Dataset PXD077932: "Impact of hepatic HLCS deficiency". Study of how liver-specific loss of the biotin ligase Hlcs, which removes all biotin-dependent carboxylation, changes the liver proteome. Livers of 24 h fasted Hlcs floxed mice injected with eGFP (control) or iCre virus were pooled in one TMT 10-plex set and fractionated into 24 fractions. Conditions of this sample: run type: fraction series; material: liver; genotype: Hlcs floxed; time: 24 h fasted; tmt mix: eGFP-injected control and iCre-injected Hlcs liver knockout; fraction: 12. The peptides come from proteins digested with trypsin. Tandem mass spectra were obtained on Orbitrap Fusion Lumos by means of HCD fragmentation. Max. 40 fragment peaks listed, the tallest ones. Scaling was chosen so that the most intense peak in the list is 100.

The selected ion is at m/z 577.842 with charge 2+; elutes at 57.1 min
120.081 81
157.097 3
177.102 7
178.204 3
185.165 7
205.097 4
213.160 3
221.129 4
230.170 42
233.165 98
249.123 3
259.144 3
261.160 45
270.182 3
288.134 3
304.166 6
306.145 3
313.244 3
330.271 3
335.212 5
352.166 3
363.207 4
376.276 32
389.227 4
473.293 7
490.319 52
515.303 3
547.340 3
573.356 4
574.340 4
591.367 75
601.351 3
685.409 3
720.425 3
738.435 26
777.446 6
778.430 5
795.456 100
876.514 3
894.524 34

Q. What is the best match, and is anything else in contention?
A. FLVGFTNK(tmt) (0.99)

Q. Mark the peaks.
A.
| m/z | ion |
|---|---|
| 795.456 | y5 |
| 233.165 | a2 |
| 120.081 | immonium F |
| 591.367 | y3 |
| 490.319 | y2 |
| 261.160 | b2 |
| 230.170 | whole tag |
| 894.524 | y6 |
| 376.276 | y1 |
| 738.435 | y4 |
| 473.293 | y2-NH3 |
| 177.102 | int GF-CO |
| 185.165 | int LV-CO |
| 777.446 | y5-H2O |
| 304.166 | int VGF |
| 778.430 | y5-NH3 |
| 574.340 | y3-NH3 |
| 205.097 | int GF |
| 573.356 | y3-H2O |
| 389.227 | y5-H2O²⁺ |
| 221.129 | int FT-CO |
| 249.123 | int FT |
| 213.160 | int LV |
| 306.145 | int GFT |
| 157.097 | int VG |
| 876.514 | y6-H2O |
| 270.182 | int LVG |
| 720.425 | y4-H2O |
| 288.134 | int GFT-H2O |